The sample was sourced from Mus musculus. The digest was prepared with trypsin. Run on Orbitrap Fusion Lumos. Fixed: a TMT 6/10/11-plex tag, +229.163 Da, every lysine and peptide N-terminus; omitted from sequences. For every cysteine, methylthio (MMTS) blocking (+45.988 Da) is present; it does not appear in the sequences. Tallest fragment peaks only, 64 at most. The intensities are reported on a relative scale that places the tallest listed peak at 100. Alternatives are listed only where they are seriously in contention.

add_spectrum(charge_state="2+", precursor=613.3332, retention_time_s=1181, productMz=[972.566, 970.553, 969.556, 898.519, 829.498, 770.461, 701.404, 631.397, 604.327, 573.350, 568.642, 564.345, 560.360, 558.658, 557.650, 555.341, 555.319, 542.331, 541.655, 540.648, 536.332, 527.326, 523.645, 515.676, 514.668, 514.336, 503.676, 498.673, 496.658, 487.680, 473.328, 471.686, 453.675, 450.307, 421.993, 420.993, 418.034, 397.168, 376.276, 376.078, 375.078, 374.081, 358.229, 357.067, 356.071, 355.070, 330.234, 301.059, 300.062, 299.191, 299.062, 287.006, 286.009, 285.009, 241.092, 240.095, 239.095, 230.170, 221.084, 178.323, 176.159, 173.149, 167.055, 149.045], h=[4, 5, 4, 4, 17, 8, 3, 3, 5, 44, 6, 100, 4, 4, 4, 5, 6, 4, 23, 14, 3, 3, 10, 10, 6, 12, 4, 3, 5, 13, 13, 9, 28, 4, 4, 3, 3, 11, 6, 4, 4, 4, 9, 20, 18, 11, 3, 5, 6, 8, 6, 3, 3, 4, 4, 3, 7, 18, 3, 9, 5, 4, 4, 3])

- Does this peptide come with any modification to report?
  Yep: phosphorylation on S1.

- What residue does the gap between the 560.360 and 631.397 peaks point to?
  They sit 71.037 apart, and that matches alanine (A) (residue mass 71.037).

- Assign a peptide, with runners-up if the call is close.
  S[+79.9663]PTASPK, probability 99%

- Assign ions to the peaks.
  376.276: y1; 473.328: y2; 560.360: y3; 631.397: y4; 829.498: y6; 397.168: b1; 564.345: prec-H3PO4++; 604.327: prec-H2O++; 230.170: tag ion

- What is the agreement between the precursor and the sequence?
  Using the theoretical m/z of 613.3333, one obtains an error of -0.2 ppm.

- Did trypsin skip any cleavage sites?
  No, none.

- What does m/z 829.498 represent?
  That peak, m/z 829.498, is y6: the last 6 residues (PTASPK), charge 1+.